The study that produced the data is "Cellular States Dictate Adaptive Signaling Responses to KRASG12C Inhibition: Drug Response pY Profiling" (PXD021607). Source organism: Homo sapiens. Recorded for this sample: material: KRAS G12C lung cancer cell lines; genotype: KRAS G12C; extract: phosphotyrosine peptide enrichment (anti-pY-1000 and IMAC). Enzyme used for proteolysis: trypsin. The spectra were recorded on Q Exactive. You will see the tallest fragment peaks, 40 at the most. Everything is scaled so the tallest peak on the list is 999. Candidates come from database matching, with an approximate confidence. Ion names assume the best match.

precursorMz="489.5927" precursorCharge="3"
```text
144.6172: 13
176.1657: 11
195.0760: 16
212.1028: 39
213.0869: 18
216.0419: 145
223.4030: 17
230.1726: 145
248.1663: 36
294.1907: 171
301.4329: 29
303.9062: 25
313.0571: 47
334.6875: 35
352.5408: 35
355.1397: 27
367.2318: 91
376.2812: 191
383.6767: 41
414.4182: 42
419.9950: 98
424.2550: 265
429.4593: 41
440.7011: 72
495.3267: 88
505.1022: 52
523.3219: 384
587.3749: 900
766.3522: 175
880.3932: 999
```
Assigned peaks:
  376.2812 y1
  587.3749 y3
  294.1907 y3 2+
  367.2318 b1
  424.2550 b2
  523.3219 b3
  766.3522 b4
  383.6767 b4 2+
  880.3932 b5
  440.7011 b5 2+
  495.3267 a3
  212.1028 int NP
  216.0419 immonium Y(ph)
  230.1726 intact tag
Best hit: [TMT6plex]-HGVY[Phospho]NPNK[TMT6plex] (probable, 95%)
Modifications: a TMT 6/10/11-plex tag on the N-terminus, phosphorylation on Y4 and a TMT 6/10/11-plex tag on K8; Molecular formula: C57[13C]8H102N15[15N]2O19P; Precursor mass error: +5.3 ppm; Explained intensity: 87%; Bond coverage: 6 of 7; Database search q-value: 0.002; Protein match: Malate dehydrogenase, mitochondrial (MDH2, P40926); Location: 158-165; Observed mass: 1465.756 Da